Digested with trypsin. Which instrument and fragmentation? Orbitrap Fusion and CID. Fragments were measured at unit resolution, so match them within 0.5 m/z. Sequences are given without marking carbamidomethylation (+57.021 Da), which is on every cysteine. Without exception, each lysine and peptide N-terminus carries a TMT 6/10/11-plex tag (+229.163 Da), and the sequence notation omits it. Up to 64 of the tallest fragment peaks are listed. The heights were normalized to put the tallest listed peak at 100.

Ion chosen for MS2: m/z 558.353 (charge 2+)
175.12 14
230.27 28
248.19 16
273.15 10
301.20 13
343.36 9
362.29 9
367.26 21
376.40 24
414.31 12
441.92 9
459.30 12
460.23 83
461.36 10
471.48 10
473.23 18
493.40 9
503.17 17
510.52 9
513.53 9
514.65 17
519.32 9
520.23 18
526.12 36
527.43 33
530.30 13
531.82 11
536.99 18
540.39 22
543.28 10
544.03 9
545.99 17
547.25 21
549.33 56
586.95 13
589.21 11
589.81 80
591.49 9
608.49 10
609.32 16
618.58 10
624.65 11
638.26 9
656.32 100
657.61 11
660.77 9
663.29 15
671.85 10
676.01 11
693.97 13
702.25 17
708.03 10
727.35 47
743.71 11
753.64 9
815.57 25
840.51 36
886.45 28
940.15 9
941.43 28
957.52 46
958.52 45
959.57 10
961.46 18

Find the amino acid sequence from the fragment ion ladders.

Neutral mass 1114.691 Da (precursor m/z 558.353, 2+).

y ions: C-terminus first, starting mass water plus a proton (19.018):
y1 175.12: +156.10 = R
y(n) 460.23: +285.11 = perhaps E + R, or V + W (order unknown)
y(n) 589.21: +128.98 = E
y(n) 702.25: +113.04 = L/I
y(n) 815.57: +113.32 = L/I
Step from the final y ion to the whole peptide (MH+): 300.13 = A with the terminal +229.16

Here is the b series, read from the N-terminus and starting from a proton (1.007):
b1 301.20: +300.19 = A with the terminal +229.16
b2 414.31: +113.11 = L/I
b3 527.43: +113.12 = L/I
b4 656.32: +128.89 = E
b5 727.35: +71.03 = A
b6 840.51: +113.16 = L/I
b7 941.43: +100.92 = T
Difference between MH+ less water and the last b ion: 156.26 = R

Assigned peptide ALLEALTR, theoretical mass 1114.691 Da. Caveat: nothing in these steps tells L from I.

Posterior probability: 99%
Peaks accounted for: 175.12 (y1) | 273.15 (a1) | 301.20 (b1) | 414.31 (b2) | 460.23 (y4) | 461.36 (y4 M+1) | 527.43 (b3) | 549.33 (p-H2O 2+) | 589.21 (y5) | 638.26 (b4-H2O) | 656.32 (b4) | 702.25 (y6) | 727.35 (b5) | 815.57 (y7) | 840.51 (b6) | 941.43 (b7)